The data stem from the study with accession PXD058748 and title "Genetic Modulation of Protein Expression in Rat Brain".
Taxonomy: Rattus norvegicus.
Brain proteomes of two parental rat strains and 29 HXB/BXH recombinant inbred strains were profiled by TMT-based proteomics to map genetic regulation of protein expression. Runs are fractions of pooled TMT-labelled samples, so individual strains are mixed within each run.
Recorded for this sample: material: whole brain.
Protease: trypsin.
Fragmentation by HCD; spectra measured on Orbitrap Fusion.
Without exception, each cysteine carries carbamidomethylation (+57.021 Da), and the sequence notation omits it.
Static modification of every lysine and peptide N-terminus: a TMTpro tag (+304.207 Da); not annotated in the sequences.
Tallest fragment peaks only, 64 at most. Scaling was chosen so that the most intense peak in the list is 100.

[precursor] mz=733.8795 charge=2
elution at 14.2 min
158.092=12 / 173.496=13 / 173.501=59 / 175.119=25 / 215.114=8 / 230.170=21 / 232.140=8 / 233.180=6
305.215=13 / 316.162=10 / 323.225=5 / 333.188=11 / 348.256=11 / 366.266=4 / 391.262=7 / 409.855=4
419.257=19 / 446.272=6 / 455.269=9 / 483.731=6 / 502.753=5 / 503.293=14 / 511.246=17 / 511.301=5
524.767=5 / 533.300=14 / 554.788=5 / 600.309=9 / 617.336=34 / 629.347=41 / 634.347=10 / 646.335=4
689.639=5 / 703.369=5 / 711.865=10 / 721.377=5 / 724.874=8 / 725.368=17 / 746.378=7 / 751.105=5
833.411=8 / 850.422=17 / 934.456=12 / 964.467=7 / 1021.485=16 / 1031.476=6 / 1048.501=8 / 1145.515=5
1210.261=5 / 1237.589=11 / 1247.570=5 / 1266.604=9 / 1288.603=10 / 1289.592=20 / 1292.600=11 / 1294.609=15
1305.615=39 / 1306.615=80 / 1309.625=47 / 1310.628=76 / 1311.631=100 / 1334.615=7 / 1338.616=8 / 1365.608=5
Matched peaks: 175.12 -> y1 +R, 232.14 -> y2 +G, 333.19 -> y3 +T, 446.27 -> y4 +L, 503.29 -> y5 +G, 617.34 -> y6 +N, 746.38 -> y7 +E, 833.41 -> y8 +S, 934.46 -> y9 +T, 1048.50 -> y10 +N, 419.26 -> b1 +N, 533.30 -> b2 +N, 634.35 -> b3 +T, 721.38 -> b4 +S, 850.42 -> b5 +E, 964.47 -> b6 +N, 1021.49 -> b7 +G, 158.09 -> y1-NH3, 215.11 -> y2-NH3, 316.16 -> y3-NH3, 600.31 -> y6-NH3, 1031.48 -> y10-NH3, 703.37 -> b4-H2O, 391.26 -> a1, 724.87 -> parent-H2O++, 725.37 -> parent-NH3++, 305.22 -> intact tag
Top candidate: NNTSENGLTGR
Assignment confidence: near certain
Theoretical neutral mass: 1465.7446 Da
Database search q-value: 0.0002
Protein match: General transcription factor 3C polypeptide 1 (Gtf3c1, Q63505)
Observed mass: 1465.744 Da
Order not shown by the fragments: none